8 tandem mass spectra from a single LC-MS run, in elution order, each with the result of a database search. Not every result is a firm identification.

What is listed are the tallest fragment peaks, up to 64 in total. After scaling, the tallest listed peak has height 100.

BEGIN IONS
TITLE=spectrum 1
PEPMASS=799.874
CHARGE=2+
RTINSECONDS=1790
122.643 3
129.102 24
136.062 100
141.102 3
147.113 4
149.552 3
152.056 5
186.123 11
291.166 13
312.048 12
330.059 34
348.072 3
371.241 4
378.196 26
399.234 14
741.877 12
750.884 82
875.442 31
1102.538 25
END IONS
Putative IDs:
1. GKGGVTGS(ph)PEASISGSK | more likely than not
2. GKGGVT(ph)GSPEASISGSK | less likely
Positional isomers that this scan does not fully resolve.
Organism: Homo sapiens; Neutral mass: 1597.733 Da
Explained peaks (top candidate):
y1: 147.113
y3: 291.166
y4: 378.196
y9: 875.442
b2: 186.123
b5: 399.234
y1-H2O: 129.102
y12-H3PO4: 1102.538
a5: 371.241
parent-H3PO4++: 750.884

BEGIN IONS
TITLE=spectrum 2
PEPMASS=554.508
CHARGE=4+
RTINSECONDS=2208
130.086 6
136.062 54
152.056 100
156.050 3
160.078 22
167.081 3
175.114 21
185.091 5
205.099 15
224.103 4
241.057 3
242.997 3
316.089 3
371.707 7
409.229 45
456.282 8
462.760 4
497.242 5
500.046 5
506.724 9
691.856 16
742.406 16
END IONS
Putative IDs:
1. MTTTSAAAYGTHLS(ph)PHVPHR | about even
Neutral mass: 2214.003 Da
Explained peaks:
y3: 409.229
y6: 742.406
y6++: 371.707
y8-H3PO4++: 462.760
y12-H3PO4++: 691.856
a2: 205.099

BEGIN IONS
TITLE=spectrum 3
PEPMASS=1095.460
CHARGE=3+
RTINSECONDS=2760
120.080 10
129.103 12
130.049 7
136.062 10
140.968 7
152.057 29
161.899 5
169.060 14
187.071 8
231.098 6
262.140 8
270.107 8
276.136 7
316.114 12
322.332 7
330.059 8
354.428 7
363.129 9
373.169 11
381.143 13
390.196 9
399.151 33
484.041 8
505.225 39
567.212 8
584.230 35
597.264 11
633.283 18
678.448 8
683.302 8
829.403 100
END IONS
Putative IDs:
1. EGETQGVAFEHESPADFQNSQS(ph)PVQDQDK | about even
2. EGETQGVAFEHES(ph)PADFQNSQSPVQDQDK | less likely
3. EGETQGVAFEHESPADFQNS(ph)QSPVQDQDK | less likely
Positional isomers that this scan does not fully resolve.
Organism: Homo sapiens; Neutral mass: 3283.358 Da
Explained peaks (top candidate):
y2: 262.140
y3: 390.196
y4: 505.225
y5: 633.283
y7: 829.403
b2: 187.071
b3: 316.114
y1-H2O: 129.103
y3-NH3: 373.169
b2-H2O: 169.060
b4-H2O: 399.151
b6-H2O: 584.230
b7-H2O: 683.302
int. ET: 231.098
int. FQ: 276.136
F immonium: 120.080

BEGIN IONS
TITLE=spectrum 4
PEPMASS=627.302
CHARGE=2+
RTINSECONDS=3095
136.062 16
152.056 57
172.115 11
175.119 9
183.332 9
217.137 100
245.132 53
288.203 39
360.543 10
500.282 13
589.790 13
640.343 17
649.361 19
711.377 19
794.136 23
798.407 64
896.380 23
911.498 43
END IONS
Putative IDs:
1. MLISAAS(ph)PDIR | almost certain
Elemental formula: C50H89N14O19PS; Organism: Homo sapiens; Neutral mass: 1252.589 Da; Stretches of unproven order: M1-L2, S4-S7, P8-D9
Explained peaks:
y1: 175.119
y2: 288.203
y4: 500.282
y8: 896.380
b2: 245.132
y6-H3PO4: 640.343
y7-H3PO4: 711.377
y8-H3PO4: 798.407
y9-H3PO4: 911.498
a2: 217.137

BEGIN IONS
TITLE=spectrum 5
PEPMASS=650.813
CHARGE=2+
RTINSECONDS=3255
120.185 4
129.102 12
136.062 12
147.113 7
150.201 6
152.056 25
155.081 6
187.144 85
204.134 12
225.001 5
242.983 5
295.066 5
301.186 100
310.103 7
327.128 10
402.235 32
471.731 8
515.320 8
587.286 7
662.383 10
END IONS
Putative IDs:
1. TIS(ph)QEFLTPGK | about even
2. T(ph)ISQEFLTPGK | about even
Positional isomers that this scan does not fully resolve.
Organism: Homo sapiens; Neutral mass: 1299.611 Da
Explained peaks (top candidate):
y1: 147.113
y2: 204.134
y3: 301.186
y4: 402.235
y5: 515.320
y6: 662.383
y1-H2O: 129.102
a2: 187.144
int. PG: 155.081

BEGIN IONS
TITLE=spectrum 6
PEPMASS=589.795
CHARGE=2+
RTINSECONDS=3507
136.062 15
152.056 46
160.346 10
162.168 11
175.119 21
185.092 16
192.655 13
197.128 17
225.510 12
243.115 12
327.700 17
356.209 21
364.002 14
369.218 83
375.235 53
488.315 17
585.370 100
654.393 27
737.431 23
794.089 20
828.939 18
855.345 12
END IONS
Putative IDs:
1. (pyro)-QITTS(ph)PITVR | almost certain
Elemental formula: C48H84N13O19P; Organism: Homo sapiens; Neutral mass: 1177.575 Da; Stretches of unproven order: Q1-S5, T8-V9
Explained peaks:
y1: 175.119
y3: 375.235
y4: 488.315
y5: 585.370
y6-H3PO4: 654.393
y6-H3PO4++: 327.700
a2: 197.128

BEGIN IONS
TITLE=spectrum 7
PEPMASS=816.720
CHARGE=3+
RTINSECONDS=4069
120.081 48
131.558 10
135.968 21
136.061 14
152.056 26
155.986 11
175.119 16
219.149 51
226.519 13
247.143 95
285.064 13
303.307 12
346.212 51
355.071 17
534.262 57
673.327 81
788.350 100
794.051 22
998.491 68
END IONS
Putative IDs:
1. FVVIQNEDLGPAS(ph)PLDSTFYR | highly likely
Elemental formula: C108H163N26O37P; Organism: Homo sapiens; Neutral mass: 2447.138 Da; Stretches of unproven order: F1-V2, I4-S13, P14-L15, S17-Y20
Explained peaks:
y1: 175.119
y5: 673.327
y6: 788.350
y8: 998.491
b2: 247.143
b3: 346.212
y9-H3PO4++: 534.262
a2: 219.149
F immonium: 120.081

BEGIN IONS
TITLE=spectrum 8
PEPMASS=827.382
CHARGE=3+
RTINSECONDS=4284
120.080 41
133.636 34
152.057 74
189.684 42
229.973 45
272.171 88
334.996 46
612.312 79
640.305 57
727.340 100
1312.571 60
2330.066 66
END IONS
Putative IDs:
1. EGPLGWSSDGSLGSVLLDS(ph)PSSPR | less likely
2. EGPLGWSSDGSLGSVLLDSPSS(ph)PR | less likely
Positional isomers that this scan does not fully resolve.
Neutral mass: 2479.124 Da
Explained peaks (top candidate):
y2: 272.171
b6: 640.305
b7: 727.340
y6-H3PO4: 612.312
b14-H2O: 1312.571

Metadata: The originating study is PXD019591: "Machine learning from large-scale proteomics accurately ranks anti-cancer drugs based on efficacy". Species: Homo sapiens. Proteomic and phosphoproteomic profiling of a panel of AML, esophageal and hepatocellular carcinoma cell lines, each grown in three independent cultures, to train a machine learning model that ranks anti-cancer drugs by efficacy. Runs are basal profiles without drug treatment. Sample details: material: cancer cell line. Protease for the digest: trypsin. Acquired on Q Exactive Plus.